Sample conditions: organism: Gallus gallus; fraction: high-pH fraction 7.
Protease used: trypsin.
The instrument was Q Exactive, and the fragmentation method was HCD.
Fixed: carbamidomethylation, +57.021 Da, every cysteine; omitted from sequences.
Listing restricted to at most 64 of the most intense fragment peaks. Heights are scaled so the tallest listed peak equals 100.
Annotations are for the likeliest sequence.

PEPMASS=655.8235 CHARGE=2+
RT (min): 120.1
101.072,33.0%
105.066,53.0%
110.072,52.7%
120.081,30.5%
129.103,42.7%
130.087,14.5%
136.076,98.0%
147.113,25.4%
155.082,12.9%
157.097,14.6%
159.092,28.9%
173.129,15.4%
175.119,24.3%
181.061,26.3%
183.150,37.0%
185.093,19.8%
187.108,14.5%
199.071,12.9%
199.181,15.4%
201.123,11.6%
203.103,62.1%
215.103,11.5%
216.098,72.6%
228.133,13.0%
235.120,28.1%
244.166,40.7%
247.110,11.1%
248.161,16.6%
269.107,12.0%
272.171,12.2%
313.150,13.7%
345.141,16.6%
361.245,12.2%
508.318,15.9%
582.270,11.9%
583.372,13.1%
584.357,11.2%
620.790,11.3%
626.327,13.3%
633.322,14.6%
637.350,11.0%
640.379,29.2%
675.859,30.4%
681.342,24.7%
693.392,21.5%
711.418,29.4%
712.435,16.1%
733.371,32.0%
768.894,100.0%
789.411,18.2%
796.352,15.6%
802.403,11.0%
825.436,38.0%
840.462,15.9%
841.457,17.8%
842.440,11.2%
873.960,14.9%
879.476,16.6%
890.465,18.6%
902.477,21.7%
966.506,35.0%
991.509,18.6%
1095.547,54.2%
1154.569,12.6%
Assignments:
| m/z | ion |
|---|---|
| 147.11 | y1 +K |
| 248.16 | y2 +T |
| 361.25 | y3 +L |
| 508.32 | y4 +F |
| 693.39 | y6 +NA |
| 879.48 | y7 +W |
| 966.51 | y8 +S |
| 1095.55 | y9 +E |
| 216.10 | b2 +SQ |
| 345.14 | b3 +E |
| 129.10 | y1-18 |
| 130.09 | y1-17 |
| 199.07 | b2-17 |
| 101.07 | imm(Q) |
| 120.08 | imm(F) |
| 159.09 | imm(W) |
Peptide: SQESWNAFLTK - 0.99
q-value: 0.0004
From protein: Trafficking protein particle complex subunit 10 (TRAPPC10, A0A8V0Y733)
Protein positions: 183-193
Stretches of unproven order: S1-Q2, N6-A7